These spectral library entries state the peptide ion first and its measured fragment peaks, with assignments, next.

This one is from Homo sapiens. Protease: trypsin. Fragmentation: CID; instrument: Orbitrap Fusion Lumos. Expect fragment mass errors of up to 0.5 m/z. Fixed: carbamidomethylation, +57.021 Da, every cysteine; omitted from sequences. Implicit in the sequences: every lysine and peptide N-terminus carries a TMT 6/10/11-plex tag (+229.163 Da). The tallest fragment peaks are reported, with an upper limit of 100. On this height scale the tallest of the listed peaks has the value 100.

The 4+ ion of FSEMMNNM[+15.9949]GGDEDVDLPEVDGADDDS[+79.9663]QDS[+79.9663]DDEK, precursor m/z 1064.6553
376.3 6 y1
377.1 3
441.3 5
505.2 5 y2
559.3 3
560.2 6
572.3 3
593.3 6 b3
594.2 3
616.0 6
620.3 4 y3
644.5 3
722.0 3
724.2 9 b4
730.8 4
731.9 3
735.4 4 y4
772.1 3
777.8 4
781.0 4
786.2 7
795.1 4
829.5 6
835.1 6
843.7 8
844.5 15 y13-H3PO4^2+
852.4 7
853.1 5
855.2 14 b5
856.2 4 b5 M+1
865.4 4
871.2 3
884.2 4
885.1 6
893.1 6
893.8 9 y13^2+
894.5 6
902.4 35 y5
914.3 4
942.7 8
949.4 3
951.0 29 y14^2+
952.0 7
959.5 15 b15^2+
960.2 10
960.9 6
969.4 7 b6
970.3 6 b6 M+1
998.1 4
998.9 3
999.6 3
1000.4 10 y15^2+ or y6-NH3
1001.4 9
1007.2 24
1008.6 6
1011.0 3
1011.7 8
1015.4 10
1016.4 35 b16^2+
1017.5 9
1020.4 5
1027.1 4
1047.2 8
1049.2 4
1053.5 3
1083.4 3 b7
1105.0 10
1105.8 3
1114.0 100
1121.3 3
1122.0 4
1130.2 4
1161.4 4
1170.0 13 y18^2+
1171.0 12
1179.3 21
1194.2 3
1218.7 6
1227.3 7
1228.1 23
1229.0 16
1230.5 6 b8
1231.2 8
1232.4 7
1277.4 8 y20^2+
1286.4 4
1309.2 3
1310.4 4
1326.5 3
1334.5 3 y21^2+
1335.3 8
1336.2 3
1396.8 22
1398.6 4
1399.8 5
1456.8 3
1513.9 3
1514.8 7
1605.0 3
1803.7 4
Est. probability: 0.95

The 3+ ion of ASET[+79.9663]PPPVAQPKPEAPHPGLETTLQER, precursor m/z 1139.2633
366.0 2
517.4 2 b3
600.3 36 b4-H3PO4
601.2 2 b4-H3PO4 M+1
698.3 2 b4
731.1 3
822.3 4
830.9 3
831.6 2
871.4 2
927.0 2
932.4 2
980.7 2
989.4 7
1002.4 5
1003.4 2
1006.1 5
1020.8 2
1032.8 2
1034.4 3
1039.2 36 y26^3+
1041.6 3
1045.9 5
1048.1 2
1060.0 2
1061.1 2
1062.1 3
1064.2 21
1065.1 4
1066.0 4
1067.6 5
1068.9 2
1072.3 3
1074.0 8
1074.9 4
1075.8 3
1079.2 39
1080.5 9
1081.5 3
1083.1 4
1084.2 5
1085.4 3
1086.1 8
1088.0 2
1089.0 9
1090.1 22
1092.3 2
1094.5 2
1095.2 3
1112.5 7
1114.5 18
1116.2 4
1118.5 2
1119.6 26
1120.4 3
1121.5 6
1125.7 7
1126.9 2
1143.5 3 y10
1161.5 4
1169.0 2
1189.4 2
1206.2 2
1221.5 2
1230.2 2
1237.2 2
1238.0 2
1241.3 4
1246.2 2
1262.8 4
1278.4 2
1280.7 2 y11
1281.8 3
1311.4 3 y22^2+
1342.7 2
1350.6 6
1351.5 5
1359.9 100 y23^2+
1361.9 2
1377.6 3
1379.9 3
1391.8 2
1398.8 2
1401.2 2
1413.8 2
1421.5 2
1448.6 2 y13
1450.3 3 y24^2+
1536.3 2
1550.8 2
1575.7 3
1580.2 2
1580.9 3
1594.0 3
1595.2 2
1606.9 2
1621.2 5
1649.5 3
1674.9 5 y15
1675.8 3 y15 M+1
Est. probability: 0.98